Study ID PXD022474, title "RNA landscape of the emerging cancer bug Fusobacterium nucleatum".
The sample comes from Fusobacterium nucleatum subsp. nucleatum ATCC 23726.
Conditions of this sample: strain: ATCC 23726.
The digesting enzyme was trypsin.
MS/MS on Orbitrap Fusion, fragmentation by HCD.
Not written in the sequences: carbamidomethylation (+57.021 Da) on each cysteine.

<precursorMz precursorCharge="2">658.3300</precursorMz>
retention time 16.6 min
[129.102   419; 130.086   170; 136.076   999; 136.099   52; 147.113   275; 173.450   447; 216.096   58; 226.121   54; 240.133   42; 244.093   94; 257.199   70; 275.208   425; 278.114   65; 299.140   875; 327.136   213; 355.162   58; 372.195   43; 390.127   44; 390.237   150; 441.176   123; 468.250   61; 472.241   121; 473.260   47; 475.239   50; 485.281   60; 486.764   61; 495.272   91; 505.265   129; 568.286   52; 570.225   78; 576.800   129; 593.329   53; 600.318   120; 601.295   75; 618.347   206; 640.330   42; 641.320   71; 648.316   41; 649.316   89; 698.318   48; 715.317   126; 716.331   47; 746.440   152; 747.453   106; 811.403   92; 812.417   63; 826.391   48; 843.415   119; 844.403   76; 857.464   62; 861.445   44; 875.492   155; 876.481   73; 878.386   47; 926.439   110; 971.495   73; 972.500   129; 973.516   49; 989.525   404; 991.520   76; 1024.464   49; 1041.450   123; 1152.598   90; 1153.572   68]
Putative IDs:
- YYNEKLDDKK (99%)
Chemical formula: C59H90N14O20; Monoisotopic mass: 1314.6456 Da; Error: -0.1 ppm; Matched intensity: 71%; Bond coverage: 9 of 9; Protein match: DegT/DnrJ/EryC1/StrS aminotransferase family protein (degT, D5RFH1); Residues: 296-305; Organism: Fusobacterium nucleatum; Residues the ladder does not order: none
What each peak is: 129.102 y1-H2O+ | 130.086 y1-NH3+ | 136.076 imm Y | 147.113 y1+ | 244.093 internal NE | 257.199 y2-H2O+ | 275.208 y2+ | 278.114 internal YN | 299.140 a2+ | 327.136 b2+ | 390.237 y3+ | 441.176 b3+ | 472.241 internal KLDD | 495.272 y8++ | 505.265 y4+ | 568.286 y9-NH3++ | 570.225 b4+ | 576.800 y9++ | 618.347 y5+ | 649.316 precursor-H2O++ | 698.318 b5+ | 746.440 y6+ | 811.403 b6+ | 857.464 y7-H2O+ | 875.492 y7+ | 926.439 b7+ | 972.500 y8-NH3+ | 989.525 y8+ | 1041.450 b8+ | 1152.598 y9+